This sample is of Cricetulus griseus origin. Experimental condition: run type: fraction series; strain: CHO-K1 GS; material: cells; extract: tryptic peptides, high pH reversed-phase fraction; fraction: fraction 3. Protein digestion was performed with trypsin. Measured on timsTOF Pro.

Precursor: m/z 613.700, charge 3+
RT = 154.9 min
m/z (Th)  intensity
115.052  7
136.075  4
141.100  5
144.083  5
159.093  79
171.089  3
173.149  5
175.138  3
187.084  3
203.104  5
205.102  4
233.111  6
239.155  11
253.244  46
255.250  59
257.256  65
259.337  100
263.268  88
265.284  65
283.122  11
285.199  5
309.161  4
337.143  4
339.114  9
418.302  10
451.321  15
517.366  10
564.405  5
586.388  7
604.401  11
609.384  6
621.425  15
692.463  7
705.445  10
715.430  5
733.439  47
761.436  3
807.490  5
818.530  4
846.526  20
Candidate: [+304.2071]-LVSELWDAGIK[+304.2071]
Probability: 0.99
Modified residues: a TMTpro tag on the N-terminus and a TMTpro tag on K11
Intensity explained: 32%
Bonds covered: 10 of 10
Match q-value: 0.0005
Residues whose order the peaks leave open: none
Identified fragments: {"159.093": "Imm-W", "418.302": "b1", "451.321": "y1", "517.366": "b2", "564.405": "y2", "586.388": "b3-H2O", "604.401": "b3", "621.425": "y3", "692.463": "y4", "705.445": "a4", "715.430": "b4-H2O", "733.439": "b4", "807.490": "y5", "818.530": "a5", "846.526": "b5"}